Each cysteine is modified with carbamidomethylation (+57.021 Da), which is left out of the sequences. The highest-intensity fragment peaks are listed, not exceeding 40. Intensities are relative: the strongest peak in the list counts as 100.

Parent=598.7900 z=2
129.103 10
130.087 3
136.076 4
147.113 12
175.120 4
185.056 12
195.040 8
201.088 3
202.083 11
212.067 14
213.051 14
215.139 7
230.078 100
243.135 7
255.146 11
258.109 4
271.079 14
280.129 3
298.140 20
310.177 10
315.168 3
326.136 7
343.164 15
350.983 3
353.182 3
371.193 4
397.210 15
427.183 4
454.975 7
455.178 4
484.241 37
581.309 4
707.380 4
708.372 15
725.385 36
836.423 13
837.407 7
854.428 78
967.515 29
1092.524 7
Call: N(deam)NIEQISSYK
Reliability: 50%
Close rivals: NN(deam)IEQISSYK (prob. 35%)
Positional isomers that this scan does not fully resolve.
Observed mass: 1195.565 Da
Identified fragments for the first candidate:
129.103 10 <y1-H2O>
130.087 3 <y1-NH3>
136.076 4 <imm(Y)>
147.113 12 <y1>
175.120 4 <?>
185.056 12 <?>
195.040 8 <?>
201.088 3 <?>
202.083 11 <a2>
212.067 14 <b2-H2O>
213.051 14 <b2-NH3>
215.139 7 <int(IE-CO)>
230.078 100 <b2>
243.135 7 <int(IE)>
255.146 11 <?>
258.109 4 <int(EQ)>
271.079 14 <?>
280.129 3 <?>
298.140 20 <?>
310.177 10 <y2>
315.168 3 <a3>
326.136 7 <b3-NH3>
343.164 15 <b3>
350.983 3 <?>
353.182 3 <int(IEQ-H2O)>
371.193 4 <int(IEQ)>
397.210 15 <y3>
427.183 4 <?>
454.975 7 <?>
455.178 4 <b4-NH3>
484.241 37 <y4>
581.309 4 <?>
707.380 4 <y6-H2O>
708.372 15 <?>
725.385 36 <y6>
836.423 13 <y7-H2O>
837.407 7 <y7-NH3>
854.428 78 <y7>
967.515 29 <y8>
1092.524 7 <?>

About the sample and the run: The analysed material came from Homo sapiens. Peptide fragmentation: HCD.